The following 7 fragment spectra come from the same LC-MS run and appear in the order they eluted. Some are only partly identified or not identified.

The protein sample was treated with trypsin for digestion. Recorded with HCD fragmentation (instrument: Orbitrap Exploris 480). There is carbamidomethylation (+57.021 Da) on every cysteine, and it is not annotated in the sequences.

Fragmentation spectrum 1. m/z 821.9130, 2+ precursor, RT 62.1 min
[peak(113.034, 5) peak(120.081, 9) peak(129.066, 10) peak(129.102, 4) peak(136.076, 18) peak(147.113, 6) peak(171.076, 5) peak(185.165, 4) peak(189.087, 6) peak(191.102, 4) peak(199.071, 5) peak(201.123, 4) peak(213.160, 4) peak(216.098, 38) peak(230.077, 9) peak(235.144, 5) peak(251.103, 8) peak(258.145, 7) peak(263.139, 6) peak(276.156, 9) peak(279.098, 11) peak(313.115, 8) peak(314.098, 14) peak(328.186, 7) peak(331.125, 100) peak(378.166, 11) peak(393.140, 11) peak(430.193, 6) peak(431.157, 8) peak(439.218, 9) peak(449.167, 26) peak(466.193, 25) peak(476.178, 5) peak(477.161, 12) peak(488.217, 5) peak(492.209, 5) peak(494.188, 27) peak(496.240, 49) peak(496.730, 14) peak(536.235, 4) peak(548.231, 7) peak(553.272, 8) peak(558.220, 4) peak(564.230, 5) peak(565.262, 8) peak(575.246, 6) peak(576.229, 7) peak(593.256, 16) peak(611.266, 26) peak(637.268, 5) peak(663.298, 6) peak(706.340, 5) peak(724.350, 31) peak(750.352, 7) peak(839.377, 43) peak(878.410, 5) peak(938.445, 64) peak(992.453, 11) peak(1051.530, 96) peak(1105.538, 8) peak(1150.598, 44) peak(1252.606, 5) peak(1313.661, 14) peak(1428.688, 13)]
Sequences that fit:
1. NEGHQAIQNIFISTA: 85%
2. other: 15%
Modifications: none
Chemical formula: C71H111N21O24
Calculated monoisotopic mass: 1641.8111 Da
Precursor error: +0.2 ppm
Share of listed intensity explained: 12%
Assignments:
[peak(113.034, 5) [?] peak(120.081, 9) [imm F] peak(129.066, 10) [?] peak(129.102, 4) [?] peak(136.076, 18) [?] peak(147.113, 6) [?] peak(171.076, 5) [?] peak(185.165, 4) [?] peak(189.087, 6) [?] peak(191.102, 4) [y2] peak(199.071, 5) [?] peak(201.123, 4) [?] peak(213.160, 4) [?] peak(216.098, 38) [a2] peak(230.077, 9) [?] peak(235.144, 5) [?] peak(251.103, 8) [?] peak(258.145, 7) [?] peak(263.139, 6) [?] peak(276.156, 9) [?] peak(279.098, 11) [?] peak(313.115, 8) [?] peak(314.098, 14) [?] peak(328.186, 7) [?] peak(331.125, 100) [?] peak(378.166, 11) [?] peak(393.140, 11) [?] peak(430.193, 6) [?] peak(431.157, 8) [?] peak(439.218, 9) [?] peak(449.167, 26) [?] peak(466.193, 25) [?] peak(476.178, 5) [?] peak(477.161, 12) [?] peak(488.217, 5) [b9-NH3^2+] peak(492.209, 5) [?] peak(494.188, 27) [?] peak(496.240, 49) [?] peak(496.730, 14) [b9^2+] peak(536.235, 4) [?] peak(548.231, 7) [?] peak(553.272, 8) [b10^2+] peak(558.220, 4) [?] peak(564.230, 5) [?] peak(565.262, 8) [?] peak(575.246, 6) [?] peak(576.229, 7) [?] peak(593.256, 16) [?] peak(611.266, 26) [?] peak(637.268, 5) [b6] peak(663.298, 6) [?] peak(706.340, 5) [?] peak(724.350, 31) [?] peak(750.352, 7) [b7] peak(839.377, 43) [?] peak(878.410, 5) [b8] peak(938.445, 64) [?] peak(992.453, 11) [b9] peak(1051.530, 96) [?] peak(1105.538, 8) [b10] peak(1150.598, 44) [?] peak(1252.606, 5) [b11] peak(1313.661, 14) [?] peak(1428.688, 13) [?]]

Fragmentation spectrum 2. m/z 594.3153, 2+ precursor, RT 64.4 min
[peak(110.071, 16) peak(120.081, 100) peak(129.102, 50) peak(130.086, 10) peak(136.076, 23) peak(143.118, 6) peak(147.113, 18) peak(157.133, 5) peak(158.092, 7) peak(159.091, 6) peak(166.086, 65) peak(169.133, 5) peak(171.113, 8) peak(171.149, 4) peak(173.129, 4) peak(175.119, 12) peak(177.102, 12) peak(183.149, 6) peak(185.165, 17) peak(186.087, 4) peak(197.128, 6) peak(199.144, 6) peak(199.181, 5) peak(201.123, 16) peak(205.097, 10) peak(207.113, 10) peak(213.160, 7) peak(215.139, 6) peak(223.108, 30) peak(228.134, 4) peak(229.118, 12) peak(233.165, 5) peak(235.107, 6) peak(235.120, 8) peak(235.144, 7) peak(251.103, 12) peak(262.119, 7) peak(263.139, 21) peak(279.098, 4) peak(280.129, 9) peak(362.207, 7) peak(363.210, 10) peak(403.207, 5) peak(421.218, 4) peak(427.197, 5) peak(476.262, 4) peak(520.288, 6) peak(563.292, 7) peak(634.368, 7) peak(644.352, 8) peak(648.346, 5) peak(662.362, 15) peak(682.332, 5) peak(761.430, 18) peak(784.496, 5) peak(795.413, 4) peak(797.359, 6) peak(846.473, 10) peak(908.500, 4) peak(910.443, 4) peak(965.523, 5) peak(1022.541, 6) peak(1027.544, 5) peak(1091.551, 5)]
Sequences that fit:
1. IGAPHSVVFGGF: 99%
Modifications: none
Chemical formula: C57H82N14O14
Calculated monoisotopic mass: 1186.6135 Da
Precursor error: +2.1 ppm
Share of listed intensity explained: 49%
Protein's organism: Dehalobacter restrictus
Assignments:
[peak(110.071, 16) [imm H] peak(120.081, 100) [imm F] peak(129.102, 50) [?] peak(130.086, 10) [?] peak(136.076, 23) [?] peak(143.118, 6) [a2] peak(147.113, 18) [?] peak(157.133, 5) [?] peak(158.092, 7) [?] peak(159.091, 6) [?] peak(166.086, 65) [y1] peak(169.133, 5) [?] peak(171.113, 8) [b2] peak(171.149, 4) [int VV-CO] peak(173.129, 4) [?] peak(175.119, 12) [?] peak(177.102, 12) [?] peak(183.149, 6) [?] peak(185.165, 17) [?] peak(186.087, 4) [?] peak(197.128, 6) [?] peak(199.144, 6) [int VV] peak(199.181, 5) [?] peak(201.123, 16) [?] peak(205.097, 10) [y2-H2O] peak(207.113, 10) [?] peak(213.160, 7) [?] peak(215.139, 6) [?] peak(223.108, 30) [y2] peak(228.134, 4) [?] peak(229.118, 12) [?] peak(233.165, 5) [?] peak(235.107, 6) [?] peak(235.120, 8) [int PH] peak(235.144, 7) [?] peak(251.103, 12) [?] peak(262.119, 7) [y3-H2O] peak(263.139, 21) [?] peak(279.098, 4) [?] peak(280.129, 9) [y3] peak(362.207, 7) [?] peak(363.210, 10) [?] peak(403.207, 5) [?] peak(421.218, 4) [int PHSV] peak(427.197, 5) [y4] peak(476.262, 4) [b5] peak(520.288, 6) [int PHSVV] peak(563.292, 7) [b6] peak(634.368, 7) [a7] peak(644.352, 8) [b7-H2O] peak(648.346, 5) [?] peak(662.362, 15) [b7] peak(682.332, 5) [?] peak(761.430, 18) [b8] peak(784.496, 5) [?] peak(795.413, 4) [?] peak(797.359, 6) [?] peak(846.473, 10) [?] peak(908.500, 4) [b9] peak(910.443, 4) [?] peak(965.523, 5) [b10] peak(1022.541, 6) [b11] peak(1027.544, 5) [?] peak(1091.551, 5) [?]]

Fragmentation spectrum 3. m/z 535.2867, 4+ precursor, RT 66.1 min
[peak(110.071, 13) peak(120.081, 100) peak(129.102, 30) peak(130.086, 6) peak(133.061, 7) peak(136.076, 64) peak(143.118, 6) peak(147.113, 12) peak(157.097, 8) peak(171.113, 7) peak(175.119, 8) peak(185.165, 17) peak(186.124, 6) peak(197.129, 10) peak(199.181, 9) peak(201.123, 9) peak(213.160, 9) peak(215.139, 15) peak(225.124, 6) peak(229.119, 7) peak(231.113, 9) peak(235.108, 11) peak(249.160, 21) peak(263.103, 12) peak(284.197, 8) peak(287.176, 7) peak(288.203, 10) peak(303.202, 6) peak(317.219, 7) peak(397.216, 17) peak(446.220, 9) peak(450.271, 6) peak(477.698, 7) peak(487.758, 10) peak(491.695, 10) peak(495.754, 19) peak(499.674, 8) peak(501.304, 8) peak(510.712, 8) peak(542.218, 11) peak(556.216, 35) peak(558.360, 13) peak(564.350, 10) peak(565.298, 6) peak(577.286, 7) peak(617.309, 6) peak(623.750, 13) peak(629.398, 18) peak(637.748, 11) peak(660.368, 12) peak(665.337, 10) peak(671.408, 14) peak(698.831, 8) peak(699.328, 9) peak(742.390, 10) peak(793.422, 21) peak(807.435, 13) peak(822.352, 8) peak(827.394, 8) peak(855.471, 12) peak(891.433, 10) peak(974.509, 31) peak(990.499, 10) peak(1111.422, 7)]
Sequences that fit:
1. HREEIPEVYAGDIAAAVGLK: 90%
Modifications: none
Chemical formula: C95H152N26O30
Calculated monoisotopic mass: 2137.1168 Da
Precursor error: +0.4 ppm
Share of listed intensity explained: 29%
Assignments:
[peak(110.071, 13) [imm H] peak(120.081, 100) [?] peak(129.102, 30) [y1-H2O] peak(130.086, 6) [y1-NH3] peak(133.061, 7) [?] peak(136.076, 64) [imm Y] peak(143.118, 6) [?] peak(147.113, 12) [y1] peak(157.097, 8) [?] peak(171.113, 7) [?] peak(175.119, 8) [?] peak(185.165, 17) [?] peak(186.124, 6) [?] peak(197.129, 10) [?] peak(199.181, 9) [?] peak(201.123, 9) [?] peak(213.160, 9) [?] peak(215.139, 15) [?] peak(225.124, 6) [?] peak(229.119, 7) [?] peak(231.113, 9) [?] peak(235.108, 11) [?] peak(249.160, 21) [?] peak(263.103, 12) [?] peak(284.197, 8) [?] peak(287.176, 7) [?] peak(288.203, 10) [?] peak(303.202, 6) [?] peak(317.219, 7) [y3] peak(397.216, 17) [?] peak(446.220, 9) [b7^2+] peak(450.271, 6) [?] peak(477.698, 7) [?] peak(487.758, 10) [?] peak(491.695, 10) [?] peak(495.754, 19) [b8^2+] peak(499.674, 8) [?] peak(501.304, 8) [?] peak(510.712, 8) [?] peak(542.218, 11) [?] peak(556.216, 35) [?] peak(558.360, 13) [y6] peak(564.350, 10) [?] peak(565.298, 6) [?] peak(577.286, 7) [b9^2+] peak(617.309, 6) [?] peak(623.750, 13) [?] peak(629.398, 18) [y7] peak(637.748, 11) [?] peak(660.368, 12) [?] peak(665.337, 10) [b5] peak(671.408, 14) [?] peak(698.831, 8) [b12^2+] peak(699.328, 9) [b12^2+ 13C] peak(742.390, 10) [?] peak(793.422, 21) [?] peak(807.435, 13) [?] peak(822.352, 8) [?] peak(827.394, 8) [?] peak(855.471, 12) [?] peak(891.433, 10) [b7] peak(974.509, 31) [?] peak(990.499, 10) [b8] peak(1111.422, 7) [?]]

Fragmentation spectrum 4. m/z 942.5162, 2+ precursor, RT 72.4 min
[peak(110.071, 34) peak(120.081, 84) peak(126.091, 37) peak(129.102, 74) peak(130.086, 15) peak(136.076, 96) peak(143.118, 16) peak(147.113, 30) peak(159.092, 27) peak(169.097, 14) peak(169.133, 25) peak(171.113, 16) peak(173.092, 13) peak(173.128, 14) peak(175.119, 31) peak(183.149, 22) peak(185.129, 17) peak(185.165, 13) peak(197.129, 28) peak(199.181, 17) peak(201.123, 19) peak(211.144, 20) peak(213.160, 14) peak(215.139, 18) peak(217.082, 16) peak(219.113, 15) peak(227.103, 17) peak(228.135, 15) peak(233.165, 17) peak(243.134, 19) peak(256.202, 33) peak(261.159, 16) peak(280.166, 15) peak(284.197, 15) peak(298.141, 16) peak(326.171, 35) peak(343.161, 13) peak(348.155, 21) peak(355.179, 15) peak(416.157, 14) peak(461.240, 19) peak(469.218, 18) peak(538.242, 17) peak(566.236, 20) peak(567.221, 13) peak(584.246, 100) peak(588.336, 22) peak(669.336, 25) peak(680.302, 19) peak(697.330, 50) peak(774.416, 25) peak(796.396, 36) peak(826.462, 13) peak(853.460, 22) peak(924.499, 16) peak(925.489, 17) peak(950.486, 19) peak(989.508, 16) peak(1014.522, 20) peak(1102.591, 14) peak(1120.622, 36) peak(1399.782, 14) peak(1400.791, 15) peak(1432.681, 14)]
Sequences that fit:
1. FAELLAAHPGLPVTYIAT: 40%
2. other: 60%
Assignments:
[peak(110.071, 34) [imm H] peak(120.081, 84) [imm F] peak(126.091, 37) [?] peak(129.102, 74) [?] peak(130.086, 15) [?] peak(136.076, 96) [imm Y] peak(143.118, 16) [?] peak(147.113, 30) [?] peak(159.092, 27) [?] peak(169.097, 14) [?] peak(169.133, 25) [?] peak(171.113, 16) [?] peak(173.092, 13) [y2-H2O] peak(173.128, 14) [?] peak(175.119, 31) [?] peak(183.149, 22) [?] peak(185.129, 17) [?] peak(185.165, 13) [?] peak(197.129, 28) [?] peak(199.181, 17) [?] peak(201.123, 19) [?] peak(211.144, 20) [?] peak(213.160, 14) [?] peak(215.139, 18) [?] peak(217.082, 16) [?] peak(219.113, 15) [b2] peak(227.103, 17) [?] peak(228.135, 15) [?] peak(233.165, 17) [?] peak(243.134, 19) [?] peak(256.202, 33) [?] peak(261.159, 16) [?] peak(280.166, 15) [?] peak(284.197, 15) [?] peak(298.141, 16) [?] peak(326.171, 35) [?] peak(343.161, 13) [?] peak(348.155, 21) [b3] peak(355.179, 15) [?] peak(416.157, 14) [?] peak(461.240, 19) [b4] peak(469.218, 18) [?] peak(538.242, 17) [?] peak(566.236, 20) [?] peak(567.221, 13) [?] peak(584.246, 100) [?] peak(588.336, 22) [?] peak(669.336, 25) [?] peak(680.302, 19) [?] peak(697.330, 50) [?] peak(774.416, 25) [?] peak(796.396, 36) [?] peak(826.462, 13) [?] peak(853.460, 22) [b8] peak(924.499, 16) [?] peak(925.489, 17) [?] peak(950.486, 19) [?] peak(989.508, 16) [?] peak(1014.522, 20) [?] peak(1102.591, 14) [?] peak(1120.622, 36) [b11] peak(1399.782, 14) [b14-H2O] peak(1400.791, 15) [b14-H2O 13C] peak(1432.681, 14) [?]]

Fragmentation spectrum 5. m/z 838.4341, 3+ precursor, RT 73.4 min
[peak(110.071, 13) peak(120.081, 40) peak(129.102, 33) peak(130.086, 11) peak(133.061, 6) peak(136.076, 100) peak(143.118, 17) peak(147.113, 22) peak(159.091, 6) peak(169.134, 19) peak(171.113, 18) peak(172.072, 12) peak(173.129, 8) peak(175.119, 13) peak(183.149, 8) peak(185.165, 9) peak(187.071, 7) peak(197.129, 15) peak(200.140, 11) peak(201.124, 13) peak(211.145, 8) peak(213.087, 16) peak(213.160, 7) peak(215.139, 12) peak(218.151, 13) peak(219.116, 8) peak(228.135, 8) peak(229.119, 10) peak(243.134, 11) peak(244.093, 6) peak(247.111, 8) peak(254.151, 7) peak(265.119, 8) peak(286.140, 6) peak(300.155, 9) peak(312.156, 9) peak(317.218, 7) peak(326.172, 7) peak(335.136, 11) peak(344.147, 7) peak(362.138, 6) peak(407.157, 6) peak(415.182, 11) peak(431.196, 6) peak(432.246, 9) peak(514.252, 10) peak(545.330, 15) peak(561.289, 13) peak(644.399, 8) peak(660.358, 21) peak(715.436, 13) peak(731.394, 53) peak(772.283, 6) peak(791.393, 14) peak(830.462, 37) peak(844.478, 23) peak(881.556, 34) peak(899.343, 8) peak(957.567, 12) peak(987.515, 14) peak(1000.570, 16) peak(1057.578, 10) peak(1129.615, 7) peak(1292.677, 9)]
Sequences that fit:
1. DKVEFTAPVYAGDYIEAVGEIVK: 90%
Modifications: none
Chemical formula: C116H177N25O37
Calculated monoisotopic mass: 2512.2737 Da
Precursor error: +2.7 ppm
Share of listed intensity explained: 39%
Assignments:
[peak(110.071, 13) [?] peak(120.081, 40) [imm F] peak(129.102, 33) [y1-H2O] peak(130.086, 11) [y1-NH3] peak(133.061, 6) [?] peak(136.076, 100) [imm Y] peak(143.118, 17) [?] peak(147.113, 22) [y1] peak(159.091, 6) [?] peak(169.134, 19) [?] peak(171.113, 18) [?] peak(172.072, 12) [?] peak(173.129, 8) [?] peak(175.119, 13) [?] peak(183.149, 8) [?] peak(185.165, 9) [?] peak(187.071, 7) [?] peak(197.129, 15) [?] peak(200.140, 11) [?] peak(201.124, 13) [?] peak(211.145, 8) [?] peak(213.087, 16) [?] peak(213.160, 7) [?] peak(215.139, 12) [?] peak(218.151, 13) [?] peak(219.116, 8) [?] peak(228.135, 8) [int AVG] peak(229.119, 10) [?] peak(243.134, 11) [?] peak(244.093, 6) [int AGD] peak(247.111, 8) [?] peak(254.151, 7) [?] peak(265.119, 8) [?] peak(286.140, 6) [int VGE] peak(300.155, 9) [int EAV] peak(312.156, 9) [?] peak(317.218, 7) [?] peak(326.172, 7) [b3-NH3] peak(335.136, 11) [?] peak(344.147, 7) [?] peak(362.138, 6) [?] peak(407.157, 6) [int YAGD] peak(415.182, 11) [?] peak(431.196, 6) [?] peak(432.246, 9) [?] peak(514.252, 10) [?] peak(545.330, 15) [y5] peak(561.289, 13) [?] peak(644.399, 8) [y6] peak(660.358, 21) [?] peak(715.436, 13) [y7] peak(731.394, 53) [?] peak(772.283, 6) [?] peak(791.393, 14) [b7] peak(830.462, 37) [?] peak(844.478, 23) [y8] peak(881.556, 34) [?] peak(899.343, 8) [?] peak(957.567, 12) [y9] peak(987.515, 14) [b9] peak(1000.570, 16) [?] peak(1057.578, 10) [?] peak(1129.615, 7) [?] peak(1292.677, 9) [y12]]

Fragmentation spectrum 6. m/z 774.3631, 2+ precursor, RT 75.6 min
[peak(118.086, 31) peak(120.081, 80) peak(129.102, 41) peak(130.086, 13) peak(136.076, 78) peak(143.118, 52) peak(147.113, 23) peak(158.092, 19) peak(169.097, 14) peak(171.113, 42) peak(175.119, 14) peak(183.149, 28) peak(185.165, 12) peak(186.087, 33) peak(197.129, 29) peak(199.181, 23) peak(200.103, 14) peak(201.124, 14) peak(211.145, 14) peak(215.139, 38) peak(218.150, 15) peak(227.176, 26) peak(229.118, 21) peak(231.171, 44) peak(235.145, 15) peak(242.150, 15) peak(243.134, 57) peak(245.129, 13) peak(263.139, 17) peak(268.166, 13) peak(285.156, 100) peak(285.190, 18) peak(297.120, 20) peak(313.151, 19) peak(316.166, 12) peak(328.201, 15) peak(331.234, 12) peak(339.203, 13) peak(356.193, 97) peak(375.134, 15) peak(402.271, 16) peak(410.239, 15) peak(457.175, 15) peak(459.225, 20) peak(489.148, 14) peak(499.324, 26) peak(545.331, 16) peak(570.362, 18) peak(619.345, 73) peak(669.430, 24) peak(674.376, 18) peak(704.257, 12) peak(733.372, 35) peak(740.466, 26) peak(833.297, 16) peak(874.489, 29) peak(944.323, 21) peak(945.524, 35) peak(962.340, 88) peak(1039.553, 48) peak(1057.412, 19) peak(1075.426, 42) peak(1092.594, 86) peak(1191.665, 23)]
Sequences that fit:
1. QDMVDDEELIELV: 99%
Modifications: none
Chemical formula: C65H106N14O27S
Calculated monoisotopic mass: 1546.7073 Da
Precursor error: +2.8 ppm
Share of listed intensity explained: 16%
Assignments:
[peak(118.086, 31) [y1] peak(120.081, 80) [?] peak(129.102, 41) [?] peak(130.086, 13) [?] peak(136.076, 78) [?] peak(143.118, 52) [?] peak(147.113, 23) [?] peak(158.092, 19) [?] peak(169.097, 14) [?] peak(171.113, 42) [?] peak(175.119, 14) [?] peak(183.149, 28) [?] peak(185.165, 12) [?] peak(186.087, 33) [?] peak(197.129, 29) [?] peak(199.181, 23) [?] peak(200.103, 14) [?] peak(201.124, 14) [?] peak(211.145, 14) [?] peak(215.139, 38) [?] peak(218.150, 15) [?] peak(227.176, 26) [?] peak(229.118, 21) [?] peak(231.171, 44) [y2] peak(235.145, 15) [?] peak(242.150, 15) [?] peak(243.134, 57) [?] peak(245.129, 13) [?] peak(263.139, 17) [?] peak(268.166, 13) [?] peak(285.156, 100) [?] peak(285.190, 18) [?] peak(297.120, 20) [?] peak(313.151, 19) [?] peak(316.166, 12) [?] peak(328.201, 15) [?] peak(331.234, 12) [?] peak(339.203, 13) [?] peak(356.193, 97) [?] peak(375.134, 15) [b3] peak(402.271, 16) [?] peak(410.239, 15) [?] peak(457.175, 15) [b4-NH3] peak(459.225, 20) [?] peak(489.148, 14) [?] peak(499.324, 26) [?] peak(545.331, 16) [?] peak(570.362, 18) [?] peak(619.345, 73) [?] peak(669.430, 24) [?] peak(674.376, 18) [?] peak(704.257, 12) [b6] peak(733.372, 35) [?] peak(740.466, 26) [?] peak(833.297, 16) [b7] peak(874.489, 29) [?] peak(944.323, 21) [b8-H2O] peak(945.524, 35) [?] peak(962.340, 88) [b8] peak(1039.553, 48) [?] peak(1057.412, 19) [b9-H2O] peak(1075.426, 42) [b9] peak(1092.594, 86) [?] peak(1191.665, 23) [?]]

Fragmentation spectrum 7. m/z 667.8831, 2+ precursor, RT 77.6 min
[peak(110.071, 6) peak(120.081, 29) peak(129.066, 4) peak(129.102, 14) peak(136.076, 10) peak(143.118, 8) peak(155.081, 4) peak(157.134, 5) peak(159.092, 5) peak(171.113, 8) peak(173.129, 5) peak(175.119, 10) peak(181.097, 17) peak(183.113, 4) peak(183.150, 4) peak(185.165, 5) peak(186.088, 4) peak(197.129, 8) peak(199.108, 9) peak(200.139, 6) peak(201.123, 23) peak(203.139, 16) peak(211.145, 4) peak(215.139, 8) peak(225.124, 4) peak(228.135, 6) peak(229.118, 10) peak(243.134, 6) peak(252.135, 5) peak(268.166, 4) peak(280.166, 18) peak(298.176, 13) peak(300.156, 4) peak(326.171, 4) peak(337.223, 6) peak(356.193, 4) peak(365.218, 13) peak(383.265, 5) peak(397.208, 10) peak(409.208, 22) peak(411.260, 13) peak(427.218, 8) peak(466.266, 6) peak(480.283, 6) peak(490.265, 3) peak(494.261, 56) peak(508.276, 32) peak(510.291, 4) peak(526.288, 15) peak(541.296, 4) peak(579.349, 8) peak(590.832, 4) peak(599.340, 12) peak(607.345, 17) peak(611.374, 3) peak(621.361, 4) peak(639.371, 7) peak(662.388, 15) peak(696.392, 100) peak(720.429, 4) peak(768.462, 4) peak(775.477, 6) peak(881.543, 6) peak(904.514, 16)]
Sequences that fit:
1. DLPTVLPPGLEIA: 99%
Modifications: none
Chemical formula: C62H103N13O19
Calculated monoisotopic mass: 1333.7493 Da
Precursor error: +1.7 ppm
Share of listed intensity explained: 56%
Assignments:
[peak(110.071, 6) [?] peak(120.081, 29) [?] peak(129.066, 4) [?] peak(129.102, 14) [?] peak(136.076, 10) [?] peak(143.118, 8) [?] peak(155.081, 4) [?] peak(157.134, 5) [?] peak(159.092, 5) [?] peak(171.113, 8) [?] peak(173.129, 5) [?] peak(175.119, 10) [?] peak(181.097, 17) [?] peak(183.113, 4) [?] peak(183.150, 4) [?] peak(185.165, 5) [?] peak(186.088, 4) [?] peak(197.129, 8) [?] peak(199.108, 9) [?] peak(200.139, 6) [?] peak(201.123, 23) [a2] peak(203.139, 16) [y2] peak(211.145, 4) [?] peak(215.139, 8) [?] peak(225.124, 4) [?] peak(228.135, 6) [?] peak(229.118, 10) [b2] peak(243.134, 6) [?] peak(252.135, 5) [int PPG] peak(268.166, 4) [int PGL] peak(280.166, 18) [?] peak(298.176, 13) [a3] peak(300.156, 4) [int GLE] peak(326.171, 4) [b3] peak(337.223, 6) [?] peak(356.193, 4) [?] peak(365.218, 13) [int LPPG] peak(383.265, 5) [?] peak(397.208, 10) [int PGLE] peak(409.208, 22) [b4-H2O] peak(411.260, 13) [int LPTV] peak(427.218, 8) [b4] peak(466.266, 6) [?] peak(480.283, 6) [?] peak(490.265, 3) [?] peak(494.261, 56) [int PPGLE] peak(508.276, 32) [b5-H2O] peak(510.291, 4) [int PGLEI] peak(526.288, 15) [b5] peak(541.296, 4) [?] peak(579.349, 8) [?] peak(590.832, 4) [?] peak(599.340, 12) [y6] peak(607.345, 17) [int PPGLEI] peak(611.374, 3) [a6] peak(621.361, 4) [b6-H2O] peak(639.371, 7) [b6] peak(662.388, 15) [?] peak(696.392, 100) [y7] peak(720.429, 4) [?] peak(768.462, 4) [?] peak(775.477, 6) [?] peak(881.543, 6) [?] peak(904.514, 16) [?]]